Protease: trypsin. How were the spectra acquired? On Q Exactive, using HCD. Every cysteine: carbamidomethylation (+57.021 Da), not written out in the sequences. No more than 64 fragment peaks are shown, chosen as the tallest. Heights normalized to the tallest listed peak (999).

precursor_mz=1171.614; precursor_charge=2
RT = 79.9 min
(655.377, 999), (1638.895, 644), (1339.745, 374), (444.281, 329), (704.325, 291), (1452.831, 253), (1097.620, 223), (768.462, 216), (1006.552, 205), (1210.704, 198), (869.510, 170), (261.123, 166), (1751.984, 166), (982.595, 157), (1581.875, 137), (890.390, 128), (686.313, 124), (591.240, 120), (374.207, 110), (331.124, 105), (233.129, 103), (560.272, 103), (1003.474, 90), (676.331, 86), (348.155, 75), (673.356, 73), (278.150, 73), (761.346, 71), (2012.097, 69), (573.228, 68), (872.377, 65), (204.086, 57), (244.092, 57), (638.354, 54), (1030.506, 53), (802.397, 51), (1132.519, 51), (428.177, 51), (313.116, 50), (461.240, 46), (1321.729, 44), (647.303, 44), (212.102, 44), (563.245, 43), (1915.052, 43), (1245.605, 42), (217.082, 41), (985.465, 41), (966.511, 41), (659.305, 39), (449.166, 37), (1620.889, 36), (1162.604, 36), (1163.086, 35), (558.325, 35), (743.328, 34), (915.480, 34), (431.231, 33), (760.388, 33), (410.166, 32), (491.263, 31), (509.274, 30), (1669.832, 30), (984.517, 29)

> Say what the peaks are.
655.377	y6
1638.895	y15
1339.745	y12
444.281	y4
704.325	b7
1452.831	y13
1097.620	y10
768.462	y7
1006.552	y18++
1210.704	y11
869.510	y8
261.123	int. PY
1751.984	y16
982.595	y9
1581.875	y14
890.390	b9
686.313	b7-H2O
591.240	b6
374.207	int. PYL
331.124	b4
233.129	int. PY-CO
560.272	int. PYLGE
1003.474	b10
676.331	a7
348.155	int. SPY
673.356	int. PYLGEI
761.346	b8
2012.097	y18
573.228	b6-H2O
872.377	b9-H2O
244.092	b3
638.354	y6-NH3
1132.519	b11
428.177	b5
313.116	b4-H2O
461.240	int. SPYL
1321.729	y12-H2O
212.102	int. PN
563.245	a6
1915.052	y17
1245.605	b12
217.082	int. ES
985.465	b10-H2O
1620.889	y15-H2O
1162.604	p-H2O++
558.325	y5
431.231	int. PYLG
410.166	b5-H2O
509.274	int. PNPSL
1669.832	b16-H2O

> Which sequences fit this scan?
GGESPYLGEIELDLTLPNPSLK (confident)